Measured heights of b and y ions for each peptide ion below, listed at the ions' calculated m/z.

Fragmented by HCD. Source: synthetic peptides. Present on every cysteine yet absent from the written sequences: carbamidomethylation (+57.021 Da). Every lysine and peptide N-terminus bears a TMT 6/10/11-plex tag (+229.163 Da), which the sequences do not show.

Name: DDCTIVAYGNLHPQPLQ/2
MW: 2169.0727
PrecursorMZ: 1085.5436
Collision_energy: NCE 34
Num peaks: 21
147.076 450 y1
260.160 210 y2
345.197 350 b1
357.213 999 y3
460.224 310 b2
485.272 50 y4
582.325 230 y5
620.255 80 b3
721.302 290 b4
794.885 170 b12(2+)
834.386 519 b5
843.411 80 b13(2+)
907.441 170 b14(2+)
933.455 639 b6
1003.532 50 y9
1004.492 500 b7
1167.555 150 b8
1224.577 80 b9
1338.620 300 b10
1451.704 230 b11
1588.763 90 b12

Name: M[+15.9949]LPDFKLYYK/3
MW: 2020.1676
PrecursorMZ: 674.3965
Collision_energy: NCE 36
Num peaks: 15
376.276 210 y1
377.206 170 b1
490.290 80 b2
539.339 210 y2
586.876 70 y5(2+)
603.852 40 b6(2+)
660.410 999 y6(2+)
702.402 270 y3
717.924 30 y7(2+)
741.925 20 b8(2+)
766.450 519 y8(2+)
815.486 150 y4
822.992 170 y9(2+)
1531.892 20 y8
1644.977 40 y9

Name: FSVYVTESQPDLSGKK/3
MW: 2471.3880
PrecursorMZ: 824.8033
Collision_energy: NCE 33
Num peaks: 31
376.276 60 y1
377.239 80 b1
395.781 30 y3(2+)
439.297 40 y4(2+)
464.271 100 b2
495.839 330 y5(2+)
563.339 150 b3
601.879 250 y7(2+)
665.908 20 y8(2+)
709.424 60 y9(2+)
726.402 190 b4
733.534 10 y2
773.946 30 y10(2+)
790.555 50 y3
824.470 210 y11(2+)
825.471 999 b5
874.004 30 y12(2+)
877.587 80 y4
926.518 60 b6
955.535 60 y13(2+)
990.671 50 y5
1048.586 40 y15(2+)
1049.067 40 b15(2+)
1055.561 60 b7
1105.698 20 y6
1142.593 50 b8
1202.751 220 y7
1270.652 50 b9
1417.842 20 y9
1482.731 30 b11
1647.932 10 y11

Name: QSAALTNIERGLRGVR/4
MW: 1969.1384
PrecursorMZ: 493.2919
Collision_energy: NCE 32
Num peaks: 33
175.119 130 y1
271.844 999 y7(3+)
300.701 14 y5(2+)
329.211 43 y6(2+)
331.209 72 y3
352.553 43 y9(3+)
358.229 101 b1
390.567 43 y10(3+)
424.249 145 y11(3+)
445.261 232 b2
461.944 116 y12(3+)
471.783 58 y8(2+)
485.623 101 y13(3+)
509.302 43 y14(3+)
516.298 449 b3
528.325 58 y9(2+)
538.313 145 y15(3+)
547.320 101 b13(3+)
566.327 43 b14(3+)
585.347 188 y10(2+)
587.335 999 b4
599.349 159 b15(3+)
635.871 391 y11(2+)
657.372 14 b10(2+)
692.413 130 y12(2+)
700.419 246 b5
727.931 116 y13(2+)
742.425 14 b12(2+)
763.450 43 y14(2+)
801.467 43 b6
806.966 232 y15(2+)
915.510 43 b7
1157.636 116 b9

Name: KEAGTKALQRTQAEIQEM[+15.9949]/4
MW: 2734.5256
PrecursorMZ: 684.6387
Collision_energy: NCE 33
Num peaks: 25
166.053 559 y1
294.218 20 b1(2+)
295.096 120 y2
358.739 60 b2(2+)
394.258 20 b3(2+)
423.154 20 y3
434.950 10 b6(3+)
458.629 20 b7(3+)
536.238 10 y4
539.010 20 b9(3+)
587.428 10 b1
591.043 30 b10(3+)
624.726 20 b11(3+)
651.921 10 b6(2+)
667.412 80 b12(3+)
687.440 20 b7(2+)
691.091 70 b13(3+)
716.471 20 b2
734.105 999 b14(3+)
743.982 20 b8(2+)
771.800 490 b15(3+)
814.486 679 b16(3+)
857.500 290 b17(3+)
1100.654 100 b14(2+)
1157.197 30 b15(2+)

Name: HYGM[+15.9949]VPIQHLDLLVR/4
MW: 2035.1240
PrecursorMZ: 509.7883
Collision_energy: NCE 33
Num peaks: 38
175.119 130 y1
184.118 30 b1(2+)
265.650 80 b2(2+)
274.187 40 y2
294.161 649 b3(2+)
367.229 450 b1
367.678 999 b4(2+)
387.271 80 y3
401.912 150 y10(3+)
417.212 300 b5(2+)
433.266 180 y7(2+)
436.896 50 b9(3+)
465.739 60 b6(2+)
497.296 80 y8(2+)
500.355 250 y4
512.933 20 b11(3+)
522.281 80 b7(2+)
530.292 60 b2
553.838 70 y9(2+)
586.310 70 b8(2+)
587.314 260 b3
588.322 70 b13(3+)
602.364 729 y10(2+)
615.382 440 y5
651.898 70 y11(2+)
654.840 20 b9(2+)
725.416 10 y12(2+)
728.466 300 y6
734.349 160 b4
753.927 20 y13(2+)
768.895 10 b11(2+)
825.437 10 b12(2+)
833.418 120 b5
865.525 210 y7
993.584 90 y8
1043.555 10 b7
1106.668 20 y9
1203.721 20 y10

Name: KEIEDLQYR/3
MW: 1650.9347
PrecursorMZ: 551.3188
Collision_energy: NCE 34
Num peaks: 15
175.119 230 y1
294.218 70 b1(2+)
338.182 30 y2
358.739 270 b2(2+)
415.281 90 b3(2+)
479.802 90 b4(2+)
537.316 999 b5(2+)
579.325 410 y4
593.858 190 b6(2+)
657.887 220 b7(2+)
694.352 60 y5
739.419 70 b8(2+)
823.394 40 y6
936.479 30 y7
1065.521 20 y8

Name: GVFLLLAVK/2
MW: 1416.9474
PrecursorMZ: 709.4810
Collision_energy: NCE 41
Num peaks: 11
287.192 250 b1
376.276 999 y1
386.260 370 b2
475.344 400 y2
533.328 599 b3
546.381 400 y3
646.413 480 b4
659.465 190 y4
759.497 490 b5
872.581 280 b6
943.618 210 b7

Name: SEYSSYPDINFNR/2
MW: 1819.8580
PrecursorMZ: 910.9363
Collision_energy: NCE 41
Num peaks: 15
175.119 829 y1
289.162 150 y2
317.202 589 b1
436.230 130 y3
446.245 899 b2
550.273 150 y4
609.308 390 b3
663.357 999 y5
696.340 400 b4
778.384 30 y6
783.372 539 b5
875.437 140 y7
946.436 150 b6
1038.500 50 y8
1158.515 160 b8

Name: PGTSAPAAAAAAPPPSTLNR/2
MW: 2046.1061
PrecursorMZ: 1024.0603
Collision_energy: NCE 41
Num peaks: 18
175.119 270 y1
485.292 340 b3
572.324 549 b4
643.361 719 b5
687.378 250 y6
784.431 220 y7
811.451 250 b7
881.484 999 y8
882.488 330 b8
953.525 330 b9
1023.558 340 y10
1024.562 450 b10
1094.595 250 y11
1095.600 390 b11
1165.632 300 y12
1166.637 390 b12
1236.670 300 y13
1404.759 729 y15

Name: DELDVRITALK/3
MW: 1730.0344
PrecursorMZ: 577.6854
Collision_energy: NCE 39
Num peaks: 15
345.197 40 b1
376.276 80 y1
465.819 10 y6(2+)
474.240 60 b2
479.264 40 b6(2+)
489.360 50 y2
515.353 999 y7(2+)
560.397 50 y3
587.324 40 b3
629.408 10 y9(2+)
661.445 70 y4
693.930 30 y10(2+)
702.351 420 b4
774.529 50 y5
801.419 10 b5

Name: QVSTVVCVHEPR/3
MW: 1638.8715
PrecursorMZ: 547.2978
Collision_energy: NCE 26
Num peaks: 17
175.119 714 y1
269.640 428 y4(2+)
272.172 999 y2
319.174 143 y5(2+)
399.190 428 y6(2+)
401.214 285 y3
448.724 428 y7(2+)
538.273 999 y4
620.339 285 b9(2+)
637.342 428 y5
645.377 714 b4
684.861 714 b10(2+)
744.445 856 b5
797.372 856 y6
843.514 571 b6
896.441 428 y7
1003.544 143 b7

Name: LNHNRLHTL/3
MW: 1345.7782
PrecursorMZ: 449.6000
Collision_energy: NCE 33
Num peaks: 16
132.102 130 y1
233.150 330 y2
297.682 90 b3(2+)
343.254 60 b1
354.703 60 b4(2+)
370.208 40 y3
432.754 529 b5(2+)
445.751 30 y7(2+)
457.297 300 b2
489.296 300 b6(2+)
557.825 999 b7(2+)
594.356 90 b3
608.349 50 b8(2+)
639.394 30 y5
708.399 20 b4
753.437 100 y6